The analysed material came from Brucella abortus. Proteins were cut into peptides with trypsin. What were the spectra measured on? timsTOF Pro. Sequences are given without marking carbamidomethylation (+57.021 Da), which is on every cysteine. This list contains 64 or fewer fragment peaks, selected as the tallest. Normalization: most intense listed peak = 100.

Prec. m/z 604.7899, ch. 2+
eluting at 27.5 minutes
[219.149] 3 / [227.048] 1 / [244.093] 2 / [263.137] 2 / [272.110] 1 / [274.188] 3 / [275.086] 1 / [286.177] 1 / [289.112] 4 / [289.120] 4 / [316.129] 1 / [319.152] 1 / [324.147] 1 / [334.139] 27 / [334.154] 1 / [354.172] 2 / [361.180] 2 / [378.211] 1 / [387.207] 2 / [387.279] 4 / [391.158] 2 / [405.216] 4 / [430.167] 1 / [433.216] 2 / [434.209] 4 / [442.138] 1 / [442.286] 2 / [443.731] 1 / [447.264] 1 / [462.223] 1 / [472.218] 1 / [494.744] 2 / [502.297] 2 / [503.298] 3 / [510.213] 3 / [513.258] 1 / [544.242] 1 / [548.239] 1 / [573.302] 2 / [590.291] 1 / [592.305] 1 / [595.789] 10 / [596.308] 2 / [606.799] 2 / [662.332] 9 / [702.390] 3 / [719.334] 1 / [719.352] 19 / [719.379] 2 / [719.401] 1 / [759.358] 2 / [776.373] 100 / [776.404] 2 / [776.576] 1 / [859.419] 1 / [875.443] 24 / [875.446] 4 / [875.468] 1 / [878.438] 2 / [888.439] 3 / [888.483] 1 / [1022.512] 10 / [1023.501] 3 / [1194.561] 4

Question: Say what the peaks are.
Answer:
ion	m/z
y(2)	274.188
y(4)	502.297
y(5)	662.332
y(6)	719.352
y(7)	776.373
y(8)	875.443
y(9)	1022.512
b(3)	334.139
b(3)-H2O	316.129
b(5)-H2O	472.218
p-H2O^2	595.789

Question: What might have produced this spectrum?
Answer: {"GEFVGGCDIVR": "99%"}

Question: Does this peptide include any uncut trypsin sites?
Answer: No missed sites.

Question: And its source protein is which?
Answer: Glutaredoxin (BruAb1_0848, Q57DS0), residues 98 to 108.

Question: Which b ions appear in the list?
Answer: b3.

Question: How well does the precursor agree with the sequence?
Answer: theoretical_mz=604.7901; error=-0.3 ppm.